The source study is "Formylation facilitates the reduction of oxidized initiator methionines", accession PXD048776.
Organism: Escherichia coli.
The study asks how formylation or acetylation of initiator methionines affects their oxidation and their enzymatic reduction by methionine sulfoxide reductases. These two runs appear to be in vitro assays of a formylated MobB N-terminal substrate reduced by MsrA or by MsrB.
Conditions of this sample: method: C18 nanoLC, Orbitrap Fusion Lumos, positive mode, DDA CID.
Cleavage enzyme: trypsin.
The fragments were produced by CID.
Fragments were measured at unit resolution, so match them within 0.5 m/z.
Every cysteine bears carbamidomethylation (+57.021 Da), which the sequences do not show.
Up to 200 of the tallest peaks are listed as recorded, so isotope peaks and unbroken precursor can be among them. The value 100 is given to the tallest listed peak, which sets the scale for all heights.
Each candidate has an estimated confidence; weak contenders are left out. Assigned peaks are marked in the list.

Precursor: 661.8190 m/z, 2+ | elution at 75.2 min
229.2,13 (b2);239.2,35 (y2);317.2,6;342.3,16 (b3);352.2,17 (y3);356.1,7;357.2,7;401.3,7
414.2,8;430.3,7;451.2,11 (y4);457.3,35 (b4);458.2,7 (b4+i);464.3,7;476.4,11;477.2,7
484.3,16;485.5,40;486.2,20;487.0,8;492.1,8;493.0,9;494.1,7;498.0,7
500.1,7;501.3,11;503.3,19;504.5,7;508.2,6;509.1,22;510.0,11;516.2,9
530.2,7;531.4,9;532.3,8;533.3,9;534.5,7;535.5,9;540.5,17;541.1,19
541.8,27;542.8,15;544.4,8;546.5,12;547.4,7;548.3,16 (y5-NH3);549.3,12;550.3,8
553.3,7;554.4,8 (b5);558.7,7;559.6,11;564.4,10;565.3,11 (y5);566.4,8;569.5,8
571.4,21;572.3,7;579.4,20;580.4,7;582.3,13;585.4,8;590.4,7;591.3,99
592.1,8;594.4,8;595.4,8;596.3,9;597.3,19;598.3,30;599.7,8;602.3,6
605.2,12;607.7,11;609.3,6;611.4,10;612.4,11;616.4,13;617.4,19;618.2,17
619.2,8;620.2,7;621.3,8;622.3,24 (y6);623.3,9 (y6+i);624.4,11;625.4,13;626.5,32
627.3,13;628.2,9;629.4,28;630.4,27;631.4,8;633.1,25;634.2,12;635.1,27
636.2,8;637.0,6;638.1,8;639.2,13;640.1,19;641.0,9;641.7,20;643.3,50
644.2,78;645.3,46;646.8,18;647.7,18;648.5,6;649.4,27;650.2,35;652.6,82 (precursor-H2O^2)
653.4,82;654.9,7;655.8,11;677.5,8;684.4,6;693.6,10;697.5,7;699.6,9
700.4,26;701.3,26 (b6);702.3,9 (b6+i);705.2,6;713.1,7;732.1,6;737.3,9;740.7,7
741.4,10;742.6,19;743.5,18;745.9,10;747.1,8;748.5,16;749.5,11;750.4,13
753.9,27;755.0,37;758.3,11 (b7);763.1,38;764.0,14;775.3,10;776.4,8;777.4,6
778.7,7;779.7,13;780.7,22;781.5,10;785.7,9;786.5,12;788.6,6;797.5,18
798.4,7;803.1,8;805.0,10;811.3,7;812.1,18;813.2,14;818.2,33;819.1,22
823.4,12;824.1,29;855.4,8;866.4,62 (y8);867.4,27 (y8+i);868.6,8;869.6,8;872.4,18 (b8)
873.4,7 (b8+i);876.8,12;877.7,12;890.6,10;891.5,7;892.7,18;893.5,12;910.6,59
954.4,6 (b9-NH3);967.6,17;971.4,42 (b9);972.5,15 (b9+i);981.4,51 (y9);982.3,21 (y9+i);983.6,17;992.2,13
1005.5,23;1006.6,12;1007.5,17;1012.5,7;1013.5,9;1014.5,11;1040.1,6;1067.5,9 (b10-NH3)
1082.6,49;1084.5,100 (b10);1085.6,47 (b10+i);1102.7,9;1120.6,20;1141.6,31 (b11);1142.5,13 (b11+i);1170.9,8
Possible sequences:
1. VEIDPM(+15.99)GNVLGY - 99%
Modifications: oxidation on M6
Theoretical neutral mass: 1321.6224 Da
Precursor error: +0.8 ppm
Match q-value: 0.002
Stretches of unproven order: V1-E2